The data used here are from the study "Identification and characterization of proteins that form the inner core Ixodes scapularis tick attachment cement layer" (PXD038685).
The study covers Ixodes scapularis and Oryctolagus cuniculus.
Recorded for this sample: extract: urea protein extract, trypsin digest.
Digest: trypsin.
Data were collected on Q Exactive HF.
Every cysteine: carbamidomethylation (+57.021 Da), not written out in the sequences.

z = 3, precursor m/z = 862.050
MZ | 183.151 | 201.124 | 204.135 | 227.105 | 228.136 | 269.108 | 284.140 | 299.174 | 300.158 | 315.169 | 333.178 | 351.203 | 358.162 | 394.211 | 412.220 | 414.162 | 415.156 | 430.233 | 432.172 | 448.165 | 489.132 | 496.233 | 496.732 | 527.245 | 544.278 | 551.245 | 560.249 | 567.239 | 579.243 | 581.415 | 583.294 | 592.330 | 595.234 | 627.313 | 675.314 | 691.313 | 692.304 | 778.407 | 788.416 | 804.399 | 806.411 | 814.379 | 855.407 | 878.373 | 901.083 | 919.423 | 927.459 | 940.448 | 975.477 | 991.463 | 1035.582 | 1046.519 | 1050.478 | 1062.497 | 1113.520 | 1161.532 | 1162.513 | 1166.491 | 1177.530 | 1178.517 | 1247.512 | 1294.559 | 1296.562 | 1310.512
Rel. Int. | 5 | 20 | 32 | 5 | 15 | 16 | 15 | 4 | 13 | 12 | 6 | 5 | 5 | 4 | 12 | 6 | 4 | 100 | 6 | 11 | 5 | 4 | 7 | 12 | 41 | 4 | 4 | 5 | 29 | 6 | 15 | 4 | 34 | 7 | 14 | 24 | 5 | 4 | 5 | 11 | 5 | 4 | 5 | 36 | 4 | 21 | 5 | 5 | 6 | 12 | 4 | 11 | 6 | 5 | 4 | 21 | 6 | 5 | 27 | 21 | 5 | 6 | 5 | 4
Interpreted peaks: 204.135 y2 +GK; 333.178 y3 +E; 430.233 y4 +P; 544.278 y5 +N; 691.313 y6 +M[+15.9949]; 804.399 y7 +I; 919.423 y8 +D; 1050.478 y9 +M; 1294.559 y11 +ED; 269.108 b2 +HM; 432.172 b3 +Y; 579.243 b4 +F; 878.373 b6 +PW[+15.9949]; 991.463 b7 +L; 496.233 b7^2; 1062.497 b8 +A; 1177.530 b9 +D; 315.169 y3-H2O; 412.220 y4-H2O; 527.245 y5-NH3; 627.313 y6-CH4SO; 414.162 b3-H2O; 551.245 a4; 227.105 internal PE; 300.158 internal LAD; 358.162 internal DIE
Candidates: {"HMYFPW[+15.9949]LADIEDMDIM[+15.9949]NPEGK": "55%", "HMYFP[+15.9949]WLADIEDMDIM[+15.9949]NPEGK": "25%", "HM[+15.9949]YFPWLADIEDMDIM[+15.9949]NPEGK": "15%"}
Source protein: Putative vitellogenin-1 (A0A4D5RFE2) | Residues: 872-892 | Taxon: Ixodes scapularis | Precursor neutral mass: 2583.128 Da